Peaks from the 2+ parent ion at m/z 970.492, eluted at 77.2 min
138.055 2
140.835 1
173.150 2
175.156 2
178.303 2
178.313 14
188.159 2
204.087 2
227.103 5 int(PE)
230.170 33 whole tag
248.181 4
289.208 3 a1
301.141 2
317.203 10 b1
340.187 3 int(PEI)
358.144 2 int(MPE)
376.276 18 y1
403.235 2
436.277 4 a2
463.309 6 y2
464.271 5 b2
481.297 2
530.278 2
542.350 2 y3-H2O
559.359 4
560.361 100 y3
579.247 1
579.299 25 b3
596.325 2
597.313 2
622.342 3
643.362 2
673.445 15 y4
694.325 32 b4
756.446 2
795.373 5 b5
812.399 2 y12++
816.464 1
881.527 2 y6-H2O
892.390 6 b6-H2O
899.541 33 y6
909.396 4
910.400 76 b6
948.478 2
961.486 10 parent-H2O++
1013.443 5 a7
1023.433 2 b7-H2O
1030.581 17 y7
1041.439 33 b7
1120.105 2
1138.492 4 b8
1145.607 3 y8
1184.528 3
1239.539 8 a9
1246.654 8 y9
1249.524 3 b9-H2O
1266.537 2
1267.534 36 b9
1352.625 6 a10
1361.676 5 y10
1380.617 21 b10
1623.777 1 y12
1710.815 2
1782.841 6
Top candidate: [TMT6plex]-SFDDTDMPEIPSK[TMT6plex], probability 0.99
Molecular formula: C79[13C]8H136N16[15N]2O29S
Intensity explained: 88%
Bonds covered: 12 of 12
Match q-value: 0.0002
Precursor neutral mass: 1938.969 Da
Order not fixed by the main ion series: none

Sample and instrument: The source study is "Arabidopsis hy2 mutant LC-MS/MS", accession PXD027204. Species: Arabidopsis thaliana. Seedlings lysed in urea/SDS buffer, FASP digestion, TMT6 labelling, offline pre-fractionation on Ultimate 3000, nano-LC-MS/MS on Orbitrap Fusion Lumos with EASY-nLC; Proteome Discoverer 2.1 and Scaffold Q+. Sample conditions: strain: Col-4; material: seedlings; genotype: wild type; medium: half-strength Murashige and Skoog, 1% sucrose, agar; fraction: 5. Cleaved with trypsin. Spectra from Orbitrap Fusion Lumos, fragmentation method HCD.